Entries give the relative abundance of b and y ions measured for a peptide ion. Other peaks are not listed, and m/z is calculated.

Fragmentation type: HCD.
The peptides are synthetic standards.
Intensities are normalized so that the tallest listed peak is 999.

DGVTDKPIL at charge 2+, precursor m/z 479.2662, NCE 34
132.102	437	y1
173.056	323	b2
245.186	96	y2
272.124	244	b3
342.239	999	y3
343.708	33	y6++
373.172	111	b4
393.242	8	y7++
470.334	231	y4
488.199	56	b5
585.361	207	y5
616.294	55	b6
686.408	809	y6
713.346	103	b7
785.477	36	y7
826.430	82	b8

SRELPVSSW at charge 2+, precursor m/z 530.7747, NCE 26
205.097	956	y1
292.129	683	y2
292.164	90	b5++
341.698	26	b6++
373.183	29	b3
379.161	178	y3
385.214	45	b7++
428.730	39	b8++
486.267	402	b4
575.282	253	y5
583.320	27	b5
682.388	925	b6
769.420	795	b7
856.452	999	b8

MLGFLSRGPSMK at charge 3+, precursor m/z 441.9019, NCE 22
147.113	14	y1
245.132	72	b2
278.153	4	y2
302.153	7	b3
338.184	1	y6++
365.185	1	y3
381.700	7	y7++
438.242	29	y8++
449.222	1	b4
462.238	2	y4
511.776	30	y9++
519.260	4	y5
523.776	1	b10++
540.287	999	y10++
562.306	1	b5
596.829	443	y11++
675.361	1	y6
762.393	8	y7
875.477	7	y8
1046.545	4	b10

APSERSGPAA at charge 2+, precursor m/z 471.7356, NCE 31
169.097	134	b2
256.129	18	b3
258.145	70	y3
315.166	21	y4
343.167	30	b7++
391.693	296	b8++
427.212	75	b9++
436.217	758	y9++
558.299	76	y6
685.326	181	b7
687.342	127	y7
774.374	999	y8
782.379	53	b8
853.416	44	b9
871.427	208	y9

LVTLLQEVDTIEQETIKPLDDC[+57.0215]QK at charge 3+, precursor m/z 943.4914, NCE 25
147.113	15	y1
213.160	326	b2
314.207	385	b3
427.292	374	b4
435.202	89	y3
502.247	34	y8++
540.376	320	b5
550.229	105	y4
609.313	29	y10++
665.256	20	y5
668.434	106	b6
673.835	19	y11++
737.864	35	y12++
797.477	126	b7
802.385	136	y13++
858.927	60	y14++
875.393	216	y7
896.545	41	b8
909.451	174	y15++
966.965	475	y16++
1003.488	84	y8
1011.572	18	b9
1016.499	523	y17++
1081.020	712	y18++
1112.620	24	b10
1116.572	20	y9
1145.049	999	y19++
1201.591	682	y20++
1217.620	21	y10
1258.133	173	y21++
1308.657	366	y22++
1346.662	22	y11
1603.763	21	y13

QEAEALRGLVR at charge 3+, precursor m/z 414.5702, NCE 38
175.119	695	y1
258.108	9	b2
274.187	95	y2
300.701	114	y5++
357.243	168	y6++
387.271	48	y3
392.761	948	y7++
444.293	563	y4
457.283	543	y8++
492.801	999	y9++
534.296	10	b10++
557.322	190	y10++

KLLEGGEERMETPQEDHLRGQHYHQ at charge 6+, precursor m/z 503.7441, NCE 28
147.076	707	y1
242.186	179	b2
242.660	41	b4++
271.171	24	b5++
284.135	134	y2
355.270	468	b3
392.532	47	y9+++
447.199	42	y3
473.889	46	y11+++
484.313	134	b4
490.913	61	b13+++
506.775	33	b9++
516.575	29	y12+++
519.765	68	y8++
541.334	42	b5
548.926	999	y13+++
572.295	86	b10++
582.608	85	y14+++
588.294	135	y9++
598.356	64	b6
636.816	180	b11++
645.808	78	y10++
687.340	119	b12++
710.329	199	y11++
774.359	123	y12++
822.885	271	y13++

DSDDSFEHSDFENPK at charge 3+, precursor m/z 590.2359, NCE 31
147.113	72	y1
203.066	480	b2
244.166	573	y2
318.093	145	b3
358.208	172	y3
433.120	26	b4
487.222	390	y8++
551.744	153	y9++
625.278	256	y10++
634.320	136	y5
668.794	585	y11++
726.307	625	y12++
749.346	109	y6
783.821	999	y13++
827.337	138	y14++
836.378	415	y7
933.322	28	b8
973.437	307	y8
1102.480	100	y9

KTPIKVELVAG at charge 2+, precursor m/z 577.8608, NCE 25
147.076	352	y2
230.150	999	b2
246.145	125	y3
327.203	11	b3
334.229	7	b6++
359.229	27	y4
398.750	23	b7++
440.287	186	b4
455.292	140	b8++
463.289	409	y9++
488.271	29	y5
504.826	853	b9++
513.813	82	y10++
540.345	537	b10++
568.382	65	b5
587.340	18	y6
667.450	56	b6
715.435	58	y7
796.493	44	b7
828.519	15	y8
909.577	102	b8
925.572	861	y9
1008.645	178	b9
1026.619	172	y10

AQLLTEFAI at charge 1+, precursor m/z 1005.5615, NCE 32
200.103	953	b2
203.139	46	y2
313.187	999	b3
350.207	66	y3
426.271	75	b4
527.319	88	b5
656.361	104	b6

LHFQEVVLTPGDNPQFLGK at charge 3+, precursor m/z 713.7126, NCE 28
147.113	55	y1
204.134	123	y2
251.150	87	b2
317.218	50	y3
377.698	62	b6++
427.232	193	b7++
464.287	47	y4
483.774	66	b8++
534.298	160	b9++
536.775	999	y10++
587.299	200	y11++
655.320	124	b5
689.398	146	y6
754.388	343	b6
803.441	46	y7
853.457	579	b7
918.468	58	y8
966.541	256	b8
975.489	139	y9
1067.588	131	b9
1072.542	846	y10
1173.590	102	y11

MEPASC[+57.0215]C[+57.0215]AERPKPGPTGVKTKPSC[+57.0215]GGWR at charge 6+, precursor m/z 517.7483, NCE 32
175.119	134	y1
209.614	25	y3++
261.090	999	b2
361.198	90	y2
392.870	61	y10+++
410.182	703	y7++
418.220	102	y3
425.892	32	y11+++
429.180	27	b4
444.900	42	y12+++
474.229	166	y8++
475.241	481	y4
510.933	256	y14+++
524.753	161	y9++
529.940	130	y15+++
562.291	547	y16+++
588.801	280	y10++
635.272	188	y5
638.335	74	y11++
666.846	197	y12++
717.370	187	y13++
722.304	202	y6
756.067	48	y21+++
765.896	96	y14++
794.407	145	y15++
809.411	146	y22+++
819.357	730	y7
842.933	186	y16++
1048.499	53	y9

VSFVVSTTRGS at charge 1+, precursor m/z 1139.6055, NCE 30
334.176	657	b3
420.220	205	y4
433.245	999	b4
532.313	413	b5
608.300	166	y6
977.541	927	b9
1034.563	432	b10